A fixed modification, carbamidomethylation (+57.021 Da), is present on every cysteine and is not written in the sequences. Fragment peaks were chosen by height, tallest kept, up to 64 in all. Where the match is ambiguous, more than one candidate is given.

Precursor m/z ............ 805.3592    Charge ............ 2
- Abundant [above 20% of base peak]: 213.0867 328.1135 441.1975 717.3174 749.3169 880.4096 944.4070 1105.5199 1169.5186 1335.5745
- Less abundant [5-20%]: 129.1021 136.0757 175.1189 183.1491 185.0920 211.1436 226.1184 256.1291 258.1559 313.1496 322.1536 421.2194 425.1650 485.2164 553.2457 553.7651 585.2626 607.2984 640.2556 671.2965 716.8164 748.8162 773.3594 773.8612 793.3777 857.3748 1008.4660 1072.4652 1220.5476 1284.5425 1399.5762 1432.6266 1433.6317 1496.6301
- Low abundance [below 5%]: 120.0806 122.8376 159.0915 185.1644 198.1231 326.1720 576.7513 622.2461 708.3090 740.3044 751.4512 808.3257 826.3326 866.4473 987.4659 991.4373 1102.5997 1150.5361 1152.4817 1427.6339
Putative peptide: IPDDPQSWWYM[Oxidation]R
How sure: very strong
PTMs: oxidation on M11; Elemental formula: C74H100N18O21S; Calculated mass: 1608.7031 Da; Precursor neutral mass: 1608.704 Da
Annotation: 328.1135 int. PDD, 1105.5199 y(8)-CH4SO, 1169.5186 y(8), 944.4070 y(6), 441.1975 b(4), 880.4096 y(6)-CH4SO, 749.3169 y(11)++ 13C, 1335.5745 y(10)-CH4SO, 717.3174 y(11)-CH4SO++ 13C, 716.8164 y(11)-CH4SO++, 671.2965 y(4), 748.8162 y(11)++, 175.1189 y(1), 585.2626 y(8)++, 607.2984 y(4)-CH4SO, 183.1491 a(2), 857.3748 y(5), 1399.5762 y(10), 793.3777 y(5)-CH4SO, 485.2164 y(3), 1220.5476 y(9)-CH4SO, 421.2194 y(3)-CH4SO, 1433.6317 y(11)-CH4SO 13C, 1432.6266 y(11)-CH4SO, 1008.4660 y(7)-CH4SO, 1284.5425 y(9), 211.1436 b(2), 1072.4652 y(7), 773.8612 parent-CH4SO++ 13C, 136.0757 immonium Y, 773.3594 parent-CH4SO++, 313.1496 int. PQS, 322.1536 y(2), 1496.6301 y(11), 640.2556 int. PDDPQS, 258.1559 y(2)-CH4SO, 425.1650 int. PDDP, 326.1720 b(3), 576.7513 y(8)-NH3++, 159.0915 immonium W, 740.3044 y(11)-NH3++, 1152.4817 y(8)-NH3

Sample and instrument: Experimental condition: organism: Metallosphaera javensis; material: whole cells; treatment: none (host monoculture). Digestion: trypsin. The instrument in this experiment was Orbitrap Exploris 480; ions were fragmented by HCD.